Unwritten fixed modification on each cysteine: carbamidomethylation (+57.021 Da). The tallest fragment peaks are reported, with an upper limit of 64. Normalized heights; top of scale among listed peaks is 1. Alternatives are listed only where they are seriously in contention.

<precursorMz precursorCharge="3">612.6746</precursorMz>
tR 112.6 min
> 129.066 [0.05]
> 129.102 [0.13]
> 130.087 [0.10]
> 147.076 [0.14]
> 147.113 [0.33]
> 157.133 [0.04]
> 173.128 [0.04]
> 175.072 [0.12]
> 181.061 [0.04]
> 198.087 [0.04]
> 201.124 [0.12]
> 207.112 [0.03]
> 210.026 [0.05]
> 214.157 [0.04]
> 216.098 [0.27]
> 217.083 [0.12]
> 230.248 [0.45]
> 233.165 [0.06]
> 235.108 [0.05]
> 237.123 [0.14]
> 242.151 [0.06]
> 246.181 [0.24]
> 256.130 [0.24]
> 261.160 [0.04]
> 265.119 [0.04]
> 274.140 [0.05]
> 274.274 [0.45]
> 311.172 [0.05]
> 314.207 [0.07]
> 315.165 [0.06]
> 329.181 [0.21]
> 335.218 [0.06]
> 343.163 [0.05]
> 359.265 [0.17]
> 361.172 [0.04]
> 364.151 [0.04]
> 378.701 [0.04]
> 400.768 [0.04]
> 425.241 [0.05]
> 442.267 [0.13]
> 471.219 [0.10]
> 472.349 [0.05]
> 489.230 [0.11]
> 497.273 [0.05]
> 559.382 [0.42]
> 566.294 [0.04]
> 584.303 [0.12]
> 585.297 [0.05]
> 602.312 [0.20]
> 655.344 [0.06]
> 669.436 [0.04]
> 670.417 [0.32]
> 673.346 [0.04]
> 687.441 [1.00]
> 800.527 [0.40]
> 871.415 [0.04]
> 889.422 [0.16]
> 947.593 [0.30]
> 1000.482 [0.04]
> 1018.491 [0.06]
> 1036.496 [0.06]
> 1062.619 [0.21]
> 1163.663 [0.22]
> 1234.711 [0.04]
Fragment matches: 147.113 is y1, 246.181 is y2, 359.265 is y3, 472.349 is y4, 559.382 is y5, 687.441 is y6, 800.527 is y7, 400.768 is y7++, 947.593 is y8, 1062.619 is y9, 1163.663 is y10, 1234.711 is y11, 175.072 is b2, 274.140 is b3, 361.172 is b4, 489.230 is b5, 602.312 is b6, 673.346 is b7, 889.422 is b9, 1036.496 is b10, 129.102 is y1-H2O, 130.087 is y1-NH3, 669.436 is y6-H2O, 670.417 is y6-NH3, 335.218 is y6-H2O++, 256.130 is b3-H2O, 343.163 is b4-H2O, 471.219 is b5-H2O, 584.303 is b6-H2O, 655.344 is b7-H2O, 871.415 is b9-H2O, 1018.491 is b10-H2O, 147.076 is a2, 173.128 is internal SL-CO, 198.087 is internal SQ-H2O, 201.124 is internal SL, 214.157 is internal QL-CO, 216.098 is internal SQ, 217.083 is internal TD, 233.165 is internal FI-CO, 242.151 is internal QL, 261.160 is internal FI, 311.172 is internal SQL-H2O, 314.207 is internal SLL, 315.165 is internal VSQ, 329.181 is internal SQL, 364.151 is internal TDF, 442.267 is internal IQSL
Putative IDs:
#1 SSVSQLATDFIQSLLVK	99%
Molecular formula: C82H138N20O27
Monoisotopic mass: 1835.0040 Da
Share of listed intensity explained: 81%
Bonds covered: 15 of 16
Protein: Serine/threonine-protein kinase 17B (STK17B, O94768)
Location: 260-276
Observed mass: 1835.002 Da

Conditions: Taxonomy: Homo sapiens. Sample details: material: lung tissue; clinical group: lung adenocarcinoma tumor; method: nanoLC-MS/MS, Q Exactive Plus, data-dependent, label-free. For these spectra the fragmentation method was HCD.